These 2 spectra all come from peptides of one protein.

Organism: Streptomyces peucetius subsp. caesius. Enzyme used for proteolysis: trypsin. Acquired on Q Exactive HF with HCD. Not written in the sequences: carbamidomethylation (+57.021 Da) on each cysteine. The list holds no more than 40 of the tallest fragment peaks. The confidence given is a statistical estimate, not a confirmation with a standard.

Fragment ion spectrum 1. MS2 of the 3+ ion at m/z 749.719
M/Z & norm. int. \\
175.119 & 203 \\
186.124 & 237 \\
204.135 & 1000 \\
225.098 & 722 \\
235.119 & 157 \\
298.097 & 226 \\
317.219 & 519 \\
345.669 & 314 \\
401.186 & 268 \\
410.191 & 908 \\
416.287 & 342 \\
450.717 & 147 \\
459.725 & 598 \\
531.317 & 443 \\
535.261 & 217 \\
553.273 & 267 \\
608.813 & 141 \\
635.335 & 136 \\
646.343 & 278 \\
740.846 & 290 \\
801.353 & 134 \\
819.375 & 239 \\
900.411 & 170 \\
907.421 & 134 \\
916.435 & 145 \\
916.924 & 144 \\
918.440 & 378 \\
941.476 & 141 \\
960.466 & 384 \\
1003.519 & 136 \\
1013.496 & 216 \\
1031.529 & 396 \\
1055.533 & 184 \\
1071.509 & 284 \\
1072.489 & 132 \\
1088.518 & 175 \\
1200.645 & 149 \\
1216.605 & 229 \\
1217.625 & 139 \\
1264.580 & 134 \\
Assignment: HSGASLHEVIKQGQEN[+0.9840]DVIGK (very high, 98%)
Assignments:
186.124  y2-H2O
204.135  y2
225.098  b2
317.219  y3
345.669  b7++
401.186  b8-H2O++
410.191  b8++
416.287  y4
450.717  b9-H2O++
459.725  b9++
531.317  y5
535.261  b6-H2O
553.273  b6
608.813  y11++
635.335  b12-H2O++
646.343  y6
819.375  b8
907.421  b17-H2O++
916.435  b17++
918.440  b9
960.466  y9
1003.519  y19-NH3++
1013.496  b19-H2O++
1031.529  b10
1055.533  y20++
1088.518  y10
1216.605  y11

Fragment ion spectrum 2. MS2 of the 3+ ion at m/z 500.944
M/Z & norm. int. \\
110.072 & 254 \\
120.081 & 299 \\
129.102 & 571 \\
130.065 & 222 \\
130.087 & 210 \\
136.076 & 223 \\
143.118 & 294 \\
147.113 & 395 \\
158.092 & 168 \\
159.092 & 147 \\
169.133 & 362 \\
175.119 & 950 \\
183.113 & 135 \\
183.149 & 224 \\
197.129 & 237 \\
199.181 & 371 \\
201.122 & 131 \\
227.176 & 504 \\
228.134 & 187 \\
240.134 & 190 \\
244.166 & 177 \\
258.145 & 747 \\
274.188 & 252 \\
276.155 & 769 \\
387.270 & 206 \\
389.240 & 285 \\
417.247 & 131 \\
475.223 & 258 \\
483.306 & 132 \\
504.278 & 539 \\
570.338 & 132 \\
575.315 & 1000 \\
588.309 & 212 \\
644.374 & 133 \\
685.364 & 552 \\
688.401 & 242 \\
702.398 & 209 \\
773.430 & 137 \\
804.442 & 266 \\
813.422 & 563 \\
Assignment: VRGLGSN[+0.9840]QIASLER (very high, 98%)
Assignments:
120.081  b2-NH3++
158.092  y1-NH3
175.119  y1
228.134  internal GLG
240.134  internal LGS-H2O
258.145  internal LGS
417.247  y3
483.306  b5
504.278  y4
570.338  b6
575.315  y5
685.364  b7
688.401  y6
813.422  b8

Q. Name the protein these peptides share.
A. Integration host factor (OGH68_06040, A0ABY6I266).

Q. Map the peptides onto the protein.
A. HSGASLHEVIKQGQENDVIGK (34-54), VRGLGSNQIASLER (87-100).

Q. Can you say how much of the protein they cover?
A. A total of 35 of 107 residues (33%).